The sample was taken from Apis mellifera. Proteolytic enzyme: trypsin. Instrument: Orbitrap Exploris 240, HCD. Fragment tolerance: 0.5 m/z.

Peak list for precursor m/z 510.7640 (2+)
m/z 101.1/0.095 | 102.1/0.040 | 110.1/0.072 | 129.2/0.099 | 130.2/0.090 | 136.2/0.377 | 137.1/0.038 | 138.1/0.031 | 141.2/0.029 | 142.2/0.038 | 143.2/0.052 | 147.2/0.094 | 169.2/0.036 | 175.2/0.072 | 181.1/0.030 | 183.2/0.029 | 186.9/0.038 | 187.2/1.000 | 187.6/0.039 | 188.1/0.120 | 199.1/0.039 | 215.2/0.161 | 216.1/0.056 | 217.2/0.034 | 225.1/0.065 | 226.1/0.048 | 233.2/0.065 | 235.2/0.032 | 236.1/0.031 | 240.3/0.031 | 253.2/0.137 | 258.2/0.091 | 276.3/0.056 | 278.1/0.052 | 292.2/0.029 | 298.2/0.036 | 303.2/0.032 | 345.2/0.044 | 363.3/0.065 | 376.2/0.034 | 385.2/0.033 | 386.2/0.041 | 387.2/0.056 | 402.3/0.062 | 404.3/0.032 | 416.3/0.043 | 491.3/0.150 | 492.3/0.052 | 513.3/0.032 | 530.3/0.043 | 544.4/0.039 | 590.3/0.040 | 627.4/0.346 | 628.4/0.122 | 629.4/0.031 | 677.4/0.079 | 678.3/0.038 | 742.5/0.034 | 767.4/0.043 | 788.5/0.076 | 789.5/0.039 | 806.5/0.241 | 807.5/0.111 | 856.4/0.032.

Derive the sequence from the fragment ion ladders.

From precursor m/z 510.7640 and charge 2+, the neutral mass comes to 1019.513 Da.

The y ladder begins at 19.018 (water plus a proton) and is read from the C-terminus:
y1 147.2: +128.2 = K/Q
y2 276.3: +129.1 = E
y3 404.3: +128.0 = K/Q
y4 491.3: +87.0 = S
y5 590.3: +99.0 = V
y6 677.4: +87.1 = S
y7 806.5: +129.1 = E
End of the y ladder to MH+: 214.0 = perhaps D + V, or L/I + T (order unknown)

b ladder from the N-terminus, baseline proton = 1.007:
b2 215.2: +214.2 = perhaps D + V, or L/I + T (order unknown)
b(n) 530.3: +315.1 = perhaps E + W (order unknown)

So far the sequence reads (214.2 Da)ESVS(K/Q)E(K/Q), with masses in place of the unread parts.

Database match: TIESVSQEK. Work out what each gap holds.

The gap of 214.2 is TI, calculated 214.132.
The whole peptide comes to 1019.514 Da, against 1019.513 measured.

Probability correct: 99%
Explained peaks: 147.2 is y1, 276.3 is y2, 404.3 is y3, 491.3 is y4, 590.3 is y5, 677.4 is y6, 806.5 is y7, 215.2 is b2, 530.3 is b5, 129.2 is y1-H2O, 258.2 is y2-H2O, 386.2 is y3-H2O, 387.2 is y3-NH3, 788.5 is y7-H2O, 856.4 is b8-H2O, 187.2 is a2, 492.3 is y4 M+1, 678.3 is y6 M+1, 807.5 is y7 M+1